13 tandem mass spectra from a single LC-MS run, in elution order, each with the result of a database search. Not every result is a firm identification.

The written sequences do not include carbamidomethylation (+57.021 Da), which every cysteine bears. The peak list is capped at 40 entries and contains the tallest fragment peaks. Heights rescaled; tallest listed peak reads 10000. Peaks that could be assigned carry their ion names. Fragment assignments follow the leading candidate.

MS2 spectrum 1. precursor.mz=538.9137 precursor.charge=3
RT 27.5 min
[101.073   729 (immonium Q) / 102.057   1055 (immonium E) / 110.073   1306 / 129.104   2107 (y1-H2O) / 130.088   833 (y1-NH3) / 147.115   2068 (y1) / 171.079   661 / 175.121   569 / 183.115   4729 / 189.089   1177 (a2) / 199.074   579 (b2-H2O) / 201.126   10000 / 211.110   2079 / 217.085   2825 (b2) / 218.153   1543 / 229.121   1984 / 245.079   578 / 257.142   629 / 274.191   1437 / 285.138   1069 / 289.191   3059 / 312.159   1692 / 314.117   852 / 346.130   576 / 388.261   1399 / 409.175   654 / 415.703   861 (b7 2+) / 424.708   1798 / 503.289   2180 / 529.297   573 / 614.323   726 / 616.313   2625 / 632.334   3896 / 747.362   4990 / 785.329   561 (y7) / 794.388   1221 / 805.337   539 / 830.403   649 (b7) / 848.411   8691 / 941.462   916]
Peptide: SEKLQDESSDAM[Oxidation]MK, probability 0.30; or SEKLQDESSDAMM[Oxidation]K, probability 0.25
Same sequence; the site is what is uncertain.
Likely interfering peptide: EVTDEDVAAK (2+), giving y2 218.153, b2 229.121, y3 289.191, y4 388.261, y5 503.289, y6 632.334, y7 747.362, y8 848.411

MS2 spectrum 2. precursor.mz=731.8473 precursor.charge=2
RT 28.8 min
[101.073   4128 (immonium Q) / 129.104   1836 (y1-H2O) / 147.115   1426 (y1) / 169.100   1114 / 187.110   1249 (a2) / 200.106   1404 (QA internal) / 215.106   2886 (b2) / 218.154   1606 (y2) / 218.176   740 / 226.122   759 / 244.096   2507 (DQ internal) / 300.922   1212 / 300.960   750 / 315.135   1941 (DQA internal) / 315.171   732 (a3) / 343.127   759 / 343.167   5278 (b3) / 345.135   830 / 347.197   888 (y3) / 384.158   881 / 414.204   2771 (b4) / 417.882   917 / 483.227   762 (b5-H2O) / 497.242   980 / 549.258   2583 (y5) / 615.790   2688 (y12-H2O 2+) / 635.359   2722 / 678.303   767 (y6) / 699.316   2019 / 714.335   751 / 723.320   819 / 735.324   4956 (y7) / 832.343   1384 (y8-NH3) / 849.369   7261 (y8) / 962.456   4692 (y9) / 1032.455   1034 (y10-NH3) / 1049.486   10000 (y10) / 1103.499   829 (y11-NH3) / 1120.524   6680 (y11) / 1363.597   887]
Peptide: VDQASLNGESDEAK, probability 0.99

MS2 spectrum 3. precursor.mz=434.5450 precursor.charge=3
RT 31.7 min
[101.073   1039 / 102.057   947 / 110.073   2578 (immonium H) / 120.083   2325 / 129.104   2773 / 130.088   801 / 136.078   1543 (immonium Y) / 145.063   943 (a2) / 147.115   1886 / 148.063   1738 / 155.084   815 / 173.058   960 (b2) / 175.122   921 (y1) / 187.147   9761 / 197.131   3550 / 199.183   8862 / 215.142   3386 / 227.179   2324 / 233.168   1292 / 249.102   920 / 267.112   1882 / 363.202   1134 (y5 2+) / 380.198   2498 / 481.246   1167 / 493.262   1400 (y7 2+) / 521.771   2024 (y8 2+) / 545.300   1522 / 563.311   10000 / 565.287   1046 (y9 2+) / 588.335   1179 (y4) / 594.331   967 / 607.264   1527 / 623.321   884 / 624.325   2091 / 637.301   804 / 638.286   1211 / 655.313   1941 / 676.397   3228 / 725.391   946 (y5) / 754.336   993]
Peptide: DGSGPYHYHLR, probability 0.99

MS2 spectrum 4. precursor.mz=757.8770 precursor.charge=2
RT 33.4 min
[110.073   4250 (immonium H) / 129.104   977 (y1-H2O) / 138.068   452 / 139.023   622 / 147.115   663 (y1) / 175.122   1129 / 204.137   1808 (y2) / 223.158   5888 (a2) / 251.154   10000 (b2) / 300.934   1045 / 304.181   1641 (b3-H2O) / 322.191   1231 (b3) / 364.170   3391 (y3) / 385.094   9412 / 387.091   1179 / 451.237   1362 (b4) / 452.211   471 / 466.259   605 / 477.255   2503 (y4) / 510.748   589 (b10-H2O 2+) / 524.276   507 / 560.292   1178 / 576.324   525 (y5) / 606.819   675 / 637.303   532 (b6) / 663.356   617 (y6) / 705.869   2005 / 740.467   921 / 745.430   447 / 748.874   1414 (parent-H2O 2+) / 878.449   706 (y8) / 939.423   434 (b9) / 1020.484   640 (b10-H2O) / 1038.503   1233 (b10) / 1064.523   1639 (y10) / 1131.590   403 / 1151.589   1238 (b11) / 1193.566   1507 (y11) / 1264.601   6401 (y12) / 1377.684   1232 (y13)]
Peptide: HLAEGENTSVLCGK, probability 0.99

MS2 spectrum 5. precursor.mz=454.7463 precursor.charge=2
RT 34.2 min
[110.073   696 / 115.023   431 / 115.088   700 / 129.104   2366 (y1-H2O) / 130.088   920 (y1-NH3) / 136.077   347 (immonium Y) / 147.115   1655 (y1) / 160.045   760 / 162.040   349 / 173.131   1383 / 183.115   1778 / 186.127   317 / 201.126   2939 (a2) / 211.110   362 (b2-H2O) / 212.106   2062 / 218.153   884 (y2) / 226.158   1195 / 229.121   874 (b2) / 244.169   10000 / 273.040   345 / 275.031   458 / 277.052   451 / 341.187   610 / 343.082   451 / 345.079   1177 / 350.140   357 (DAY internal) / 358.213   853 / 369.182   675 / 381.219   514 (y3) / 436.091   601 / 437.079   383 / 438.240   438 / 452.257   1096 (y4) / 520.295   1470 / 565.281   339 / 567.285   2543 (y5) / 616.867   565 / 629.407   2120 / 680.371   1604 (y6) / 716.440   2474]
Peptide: EVIDAYAK, probability 0.99

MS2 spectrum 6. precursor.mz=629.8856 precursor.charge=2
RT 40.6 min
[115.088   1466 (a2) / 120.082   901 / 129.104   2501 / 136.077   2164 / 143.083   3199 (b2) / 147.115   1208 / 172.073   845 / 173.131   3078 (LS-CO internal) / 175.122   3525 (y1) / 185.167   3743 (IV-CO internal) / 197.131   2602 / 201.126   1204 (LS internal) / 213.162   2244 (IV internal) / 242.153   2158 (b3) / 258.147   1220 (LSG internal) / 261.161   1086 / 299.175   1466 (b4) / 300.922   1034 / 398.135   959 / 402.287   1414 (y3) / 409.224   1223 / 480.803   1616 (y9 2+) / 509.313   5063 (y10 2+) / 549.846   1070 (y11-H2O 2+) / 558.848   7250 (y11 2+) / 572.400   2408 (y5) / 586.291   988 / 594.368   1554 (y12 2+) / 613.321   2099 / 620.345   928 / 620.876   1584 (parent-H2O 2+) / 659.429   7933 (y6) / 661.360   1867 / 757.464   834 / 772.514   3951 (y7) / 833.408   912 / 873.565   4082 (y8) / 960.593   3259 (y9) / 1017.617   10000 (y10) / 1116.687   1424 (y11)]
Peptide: AAVGSTLSGIVKR, probability 0.99

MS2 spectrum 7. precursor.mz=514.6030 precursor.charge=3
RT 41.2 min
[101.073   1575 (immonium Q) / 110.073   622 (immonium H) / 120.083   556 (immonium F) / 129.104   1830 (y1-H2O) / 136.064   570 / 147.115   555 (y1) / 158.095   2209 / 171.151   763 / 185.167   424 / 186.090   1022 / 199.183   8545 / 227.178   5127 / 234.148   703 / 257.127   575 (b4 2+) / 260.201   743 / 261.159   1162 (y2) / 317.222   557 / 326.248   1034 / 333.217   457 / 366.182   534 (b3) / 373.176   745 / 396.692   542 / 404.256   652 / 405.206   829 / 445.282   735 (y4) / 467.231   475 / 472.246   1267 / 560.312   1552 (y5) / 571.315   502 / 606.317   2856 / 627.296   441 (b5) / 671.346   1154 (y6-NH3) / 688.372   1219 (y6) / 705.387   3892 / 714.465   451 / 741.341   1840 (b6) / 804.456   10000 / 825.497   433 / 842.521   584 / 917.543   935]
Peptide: VEHFNNLQDALNK, probability 0.99

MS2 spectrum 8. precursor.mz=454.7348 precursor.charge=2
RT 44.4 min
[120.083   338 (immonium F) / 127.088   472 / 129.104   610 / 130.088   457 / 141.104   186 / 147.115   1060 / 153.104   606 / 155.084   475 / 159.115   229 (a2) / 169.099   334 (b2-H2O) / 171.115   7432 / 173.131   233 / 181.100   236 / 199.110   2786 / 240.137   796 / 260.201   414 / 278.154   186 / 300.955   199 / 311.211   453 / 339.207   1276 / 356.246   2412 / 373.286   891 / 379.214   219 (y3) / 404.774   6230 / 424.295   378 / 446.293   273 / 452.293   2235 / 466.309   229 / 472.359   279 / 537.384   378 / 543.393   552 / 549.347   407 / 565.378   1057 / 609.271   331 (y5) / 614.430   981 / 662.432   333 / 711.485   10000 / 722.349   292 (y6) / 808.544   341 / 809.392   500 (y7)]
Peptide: VSLDDFGR, probability 0.90

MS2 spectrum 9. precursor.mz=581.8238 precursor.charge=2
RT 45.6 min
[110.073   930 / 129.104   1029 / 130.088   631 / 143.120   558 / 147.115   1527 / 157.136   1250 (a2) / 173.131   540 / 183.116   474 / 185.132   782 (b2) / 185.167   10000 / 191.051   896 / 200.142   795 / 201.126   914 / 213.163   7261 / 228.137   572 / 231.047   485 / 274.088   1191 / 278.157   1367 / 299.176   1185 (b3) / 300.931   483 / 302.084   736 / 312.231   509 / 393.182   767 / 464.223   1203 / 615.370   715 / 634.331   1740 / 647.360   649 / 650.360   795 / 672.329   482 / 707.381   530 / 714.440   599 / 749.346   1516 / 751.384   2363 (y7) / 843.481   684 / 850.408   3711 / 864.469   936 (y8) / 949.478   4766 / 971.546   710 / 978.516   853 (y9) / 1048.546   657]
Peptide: AINIGTMTVSR, probability 0.90

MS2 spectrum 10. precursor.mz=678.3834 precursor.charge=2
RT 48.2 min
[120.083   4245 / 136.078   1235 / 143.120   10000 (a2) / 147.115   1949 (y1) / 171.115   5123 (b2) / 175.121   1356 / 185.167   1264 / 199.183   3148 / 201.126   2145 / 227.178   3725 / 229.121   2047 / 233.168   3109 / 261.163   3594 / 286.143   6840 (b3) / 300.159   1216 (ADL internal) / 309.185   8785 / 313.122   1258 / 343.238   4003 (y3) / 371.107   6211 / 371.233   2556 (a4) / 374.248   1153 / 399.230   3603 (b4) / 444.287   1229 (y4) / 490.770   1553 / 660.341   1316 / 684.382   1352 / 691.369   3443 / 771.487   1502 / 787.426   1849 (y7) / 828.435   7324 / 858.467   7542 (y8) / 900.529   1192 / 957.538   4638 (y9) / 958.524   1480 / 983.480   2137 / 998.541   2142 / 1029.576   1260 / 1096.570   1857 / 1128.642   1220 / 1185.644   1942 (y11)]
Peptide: VADLVADDITPVK, probability 0.99
Likely interfering peptide: LFLYEPSTSTAK (2+), giving b2 261.163, b3 374.248, y7 691.369, y9 983.480, y10 1096.570

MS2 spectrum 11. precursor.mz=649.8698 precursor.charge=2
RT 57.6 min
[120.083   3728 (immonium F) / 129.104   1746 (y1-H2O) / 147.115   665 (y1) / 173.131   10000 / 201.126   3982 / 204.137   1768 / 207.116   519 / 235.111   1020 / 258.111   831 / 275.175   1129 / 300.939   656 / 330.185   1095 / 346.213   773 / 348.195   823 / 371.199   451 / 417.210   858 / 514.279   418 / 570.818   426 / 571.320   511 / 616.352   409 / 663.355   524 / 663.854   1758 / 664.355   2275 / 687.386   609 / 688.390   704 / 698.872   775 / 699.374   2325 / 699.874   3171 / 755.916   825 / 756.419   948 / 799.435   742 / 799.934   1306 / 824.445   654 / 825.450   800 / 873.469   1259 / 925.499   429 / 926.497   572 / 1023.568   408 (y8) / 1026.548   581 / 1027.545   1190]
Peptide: KFFDWTLLTK, probability 0.60

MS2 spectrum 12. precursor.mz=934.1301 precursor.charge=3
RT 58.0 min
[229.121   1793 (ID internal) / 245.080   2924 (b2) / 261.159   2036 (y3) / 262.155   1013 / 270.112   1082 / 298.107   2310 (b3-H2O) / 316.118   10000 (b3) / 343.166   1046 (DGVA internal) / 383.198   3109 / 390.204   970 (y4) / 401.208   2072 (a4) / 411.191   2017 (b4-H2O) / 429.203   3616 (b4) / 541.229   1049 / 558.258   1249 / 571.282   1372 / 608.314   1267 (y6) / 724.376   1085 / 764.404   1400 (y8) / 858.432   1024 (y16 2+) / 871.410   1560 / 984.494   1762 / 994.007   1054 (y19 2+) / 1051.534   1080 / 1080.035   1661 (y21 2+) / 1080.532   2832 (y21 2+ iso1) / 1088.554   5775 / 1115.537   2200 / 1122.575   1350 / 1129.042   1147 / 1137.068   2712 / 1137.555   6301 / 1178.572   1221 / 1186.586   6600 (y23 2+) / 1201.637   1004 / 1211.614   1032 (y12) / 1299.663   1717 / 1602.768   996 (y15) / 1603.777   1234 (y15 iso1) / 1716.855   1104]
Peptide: EDAIVNGDTAVIDFEGFKDGVAFEGGK, probability 0.90

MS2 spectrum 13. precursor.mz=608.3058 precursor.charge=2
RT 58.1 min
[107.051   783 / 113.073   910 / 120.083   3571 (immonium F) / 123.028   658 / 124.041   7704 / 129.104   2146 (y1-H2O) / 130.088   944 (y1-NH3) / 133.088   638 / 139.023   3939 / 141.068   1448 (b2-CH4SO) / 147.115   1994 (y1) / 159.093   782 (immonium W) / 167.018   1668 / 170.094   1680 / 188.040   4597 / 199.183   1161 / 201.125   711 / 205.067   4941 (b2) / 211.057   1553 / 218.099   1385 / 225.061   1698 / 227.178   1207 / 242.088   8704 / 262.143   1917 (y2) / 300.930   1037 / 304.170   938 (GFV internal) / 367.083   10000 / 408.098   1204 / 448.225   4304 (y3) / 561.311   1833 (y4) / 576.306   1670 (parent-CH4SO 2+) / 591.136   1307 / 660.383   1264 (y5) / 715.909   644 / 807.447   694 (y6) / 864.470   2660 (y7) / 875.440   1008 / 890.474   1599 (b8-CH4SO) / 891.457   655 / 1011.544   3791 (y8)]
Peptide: GM[Oxidation]FGFVIWDK, probability 0.99

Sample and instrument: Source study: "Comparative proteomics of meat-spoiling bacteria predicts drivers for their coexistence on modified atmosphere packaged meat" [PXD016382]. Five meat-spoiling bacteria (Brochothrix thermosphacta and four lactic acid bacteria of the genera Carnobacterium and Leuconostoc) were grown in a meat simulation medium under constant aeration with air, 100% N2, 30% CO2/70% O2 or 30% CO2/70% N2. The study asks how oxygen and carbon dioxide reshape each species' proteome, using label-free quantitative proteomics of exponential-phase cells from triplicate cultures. Recorded for this sample: material: bacterial cells; medium: meat simulation medium; time: exponential growth phase. Digest: trypsin. Peptides were fragmented with HCD and the spectra were recorded on Q Exactive HF-X.